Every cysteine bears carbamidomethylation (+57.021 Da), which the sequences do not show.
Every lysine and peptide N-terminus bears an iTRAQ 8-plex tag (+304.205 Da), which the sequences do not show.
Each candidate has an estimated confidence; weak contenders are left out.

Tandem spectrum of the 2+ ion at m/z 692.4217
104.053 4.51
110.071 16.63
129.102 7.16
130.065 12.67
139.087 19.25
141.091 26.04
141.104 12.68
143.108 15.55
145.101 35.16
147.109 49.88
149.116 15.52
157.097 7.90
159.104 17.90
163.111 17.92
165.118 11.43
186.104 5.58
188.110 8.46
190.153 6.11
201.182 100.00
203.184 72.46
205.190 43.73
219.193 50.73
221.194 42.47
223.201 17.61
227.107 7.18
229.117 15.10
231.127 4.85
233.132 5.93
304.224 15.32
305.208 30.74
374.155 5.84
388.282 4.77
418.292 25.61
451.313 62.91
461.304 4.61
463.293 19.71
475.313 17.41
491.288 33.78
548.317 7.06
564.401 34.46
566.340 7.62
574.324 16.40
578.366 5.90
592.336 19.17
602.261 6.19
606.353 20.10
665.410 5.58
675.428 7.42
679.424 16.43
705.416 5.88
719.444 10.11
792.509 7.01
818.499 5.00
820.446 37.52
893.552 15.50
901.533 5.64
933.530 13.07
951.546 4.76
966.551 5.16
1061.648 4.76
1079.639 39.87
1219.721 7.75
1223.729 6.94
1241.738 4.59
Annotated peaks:
451.313: y1
566.340: y2
665.410: y3
966.551: y6
418.292: b1
475.313: b2
606.353: b3
818.499: b5
933.530: b6
104.053: M immonium
305.208: whole tag
Interpretation: LGMIVDK (0.99)
Mods: only the fixed ones
Chemical formula: C48[13C]14H110N14[15N]2O16S
Calculated monoisotopic mass: 1382.8417 Da
Share of listed intensity explained: 17%
Bond coverage: 6 of 6
Order not shown by the fragments: none

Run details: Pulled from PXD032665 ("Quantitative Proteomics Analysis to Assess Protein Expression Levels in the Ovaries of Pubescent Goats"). organism=Capra hircus. Sample conditions: strain: Anhui white goat; material: ovary; itraq mix: prepubertal and pubertal ovaries. The sample was digested using trypsin. The instrument was Q Exactive HF.